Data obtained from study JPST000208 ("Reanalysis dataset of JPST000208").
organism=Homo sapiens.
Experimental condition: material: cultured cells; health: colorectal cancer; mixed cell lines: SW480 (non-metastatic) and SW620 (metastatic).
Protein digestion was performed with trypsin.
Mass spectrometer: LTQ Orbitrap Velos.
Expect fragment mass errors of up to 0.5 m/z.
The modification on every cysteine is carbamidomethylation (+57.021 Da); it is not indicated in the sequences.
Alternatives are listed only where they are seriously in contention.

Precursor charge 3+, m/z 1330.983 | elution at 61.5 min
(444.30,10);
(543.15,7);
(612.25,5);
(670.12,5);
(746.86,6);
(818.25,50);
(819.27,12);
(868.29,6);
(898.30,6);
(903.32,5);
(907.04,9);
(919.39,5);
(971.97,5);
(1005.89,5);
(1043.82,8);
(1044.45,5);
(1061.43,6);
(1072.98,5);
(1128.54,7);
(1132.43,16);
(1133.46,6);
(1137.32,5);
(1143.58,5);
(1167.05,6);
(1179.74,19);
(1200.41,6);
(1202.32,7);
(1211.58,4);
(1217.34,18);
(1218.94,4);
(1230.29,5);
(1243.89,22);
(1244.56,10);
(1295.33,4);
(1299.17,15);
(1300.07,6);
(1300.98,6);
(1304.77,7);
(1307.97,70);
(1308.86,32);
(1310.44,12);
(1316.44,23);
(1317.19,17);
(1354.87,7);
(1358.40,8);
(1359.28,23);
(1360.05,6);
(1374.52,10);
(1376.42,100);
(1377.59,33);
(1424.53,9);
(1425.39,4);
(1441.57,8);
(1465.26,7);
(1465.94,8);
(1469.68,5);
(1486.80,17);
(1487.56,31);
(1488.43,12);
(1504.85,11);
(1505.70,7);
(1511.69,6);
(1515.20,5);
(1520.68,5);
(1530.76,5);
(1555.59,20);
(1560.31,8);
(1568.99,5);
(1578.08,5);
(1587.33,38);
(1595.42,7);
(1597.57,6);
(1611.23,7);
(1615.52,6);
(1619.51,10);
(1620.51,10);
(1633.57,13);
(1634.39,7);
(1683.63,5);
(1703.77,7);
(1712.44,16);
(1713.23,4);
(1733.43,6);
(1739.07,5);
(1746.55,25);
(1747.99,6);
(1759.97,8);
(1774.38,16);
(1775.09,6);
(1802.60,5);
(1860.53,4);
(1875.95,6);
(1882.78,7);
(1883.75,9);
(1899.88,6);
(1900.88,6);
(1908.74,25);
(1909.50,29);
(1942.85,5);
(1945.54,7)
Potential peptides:
  ILDILGETCKSEPVKEESSELEQPFAQDTSSVGPDR (confidence 0.99)
Modifications: only the fixed ones
Theoretical neutral mass: 3989.9052 Da
Matched intensity: 56%
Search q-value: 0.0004
Measured neutral mass: 3989.927 Da
Interpreted peaks: 1376.42: y13, 1307.97: b23(2+), 818.25: y8, 1587.33: b28(2+), 1377.59: y13 13C, 1487.56: y14-NH3, 1746.55: y16, 1908.74: b35(2+), 1316.44: y24(2+), 1243.89: b22(2+), 1555.59: b14, 1179.74: b21(2+) or y32(3+), 1217.34: y33(3+), 1774.38: b32(2+), 1712.44: y31(2+), 1132.43: y11, 1299.17: b23-H2O(2+), 1633.57: y15, 819.27: y8 13C, 1619.51: y29(2+), 1424.53: y26(2+), 907.04: b16(2+), 1465.94: b26(2+), 1358.40: y13-H2O, 1634.39: y15 13C, 1882.78: y34(2+), 543.15: y5, 1615.52: y15-H2O, 1133.46: y11 13C, 1061.43: y10, 1578.08: b28-H2O(2+), 1802.60: b33(2+)